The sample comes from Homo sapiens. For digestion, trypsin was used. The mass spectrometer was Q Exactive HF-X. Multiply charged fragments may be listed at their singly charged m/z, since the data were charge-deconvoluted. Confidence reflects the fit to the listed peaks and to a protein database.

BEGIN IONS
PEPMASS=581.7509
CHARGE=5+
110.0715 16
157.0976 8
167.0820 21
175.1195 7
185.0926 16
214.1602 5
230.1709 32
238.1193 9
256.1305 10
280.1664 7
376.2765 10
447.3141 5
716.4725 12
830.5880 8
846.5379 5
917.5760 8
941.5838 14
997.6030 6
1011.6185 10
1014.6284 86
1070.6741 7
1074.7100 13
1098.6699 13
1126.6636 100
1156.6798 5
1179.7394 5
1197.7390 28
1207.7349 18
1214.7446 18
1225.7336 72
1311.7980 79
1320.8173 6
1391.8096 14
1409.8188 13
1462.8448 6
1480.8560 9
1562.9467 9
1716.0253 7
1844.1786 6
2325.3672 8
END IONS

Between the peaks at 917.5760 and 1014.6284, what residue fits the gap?
Taking the difference yields 97.0524, in agreement with proline (P), residue mass 97.0528.

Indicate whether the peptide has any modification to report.
Affirmative: a TMT 6/10/11-plex tag on the N-terminus, a TMT 6/10/11-plex tag on K2 and a TMT 6/10/11-plex tag on K21.

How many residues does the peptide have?
22 residues long.

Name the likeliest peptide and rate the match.
[TMT6plex]-EK[TMT6plex]PQANVPSALPSLPAGSGLK[TMT6plex]R (high, 99%)

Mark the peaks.
157.10 is int. PS-CO | 167.08 is int. PS-H2O | 175.12 is y1 | 185.09 is int. PS | 230.17 is whole tag | 238.12 is int. PSA-H2O | 256.13 is int. PSA | 716.47 is b2 | 846.54 is y6 | 917.58 is y7 | 941.58 is b4 | 997.60 is y8-NH3 | 1014.63 is y8 | 1098.67 is a6 | 1126.66 is b6 | 1197.74 is a7 | 1214.74 is y10 | 1225.73 is b7 | 1311.80 is y11 | 1391.81 is b9-H2O | 1409.82 is b9 | 1462.84 is b10-H2O | 1480.86 is b10

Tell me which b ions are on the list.
b2, b4, b6, b7, b9 and b10.

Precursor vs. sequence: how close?
Calculated m/z: 581.7506; error: +0.6 ppm.

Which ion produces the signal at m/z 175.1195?
At m/z 175.1195 the ion is y1, which denotes the last residue (R), charge 1+.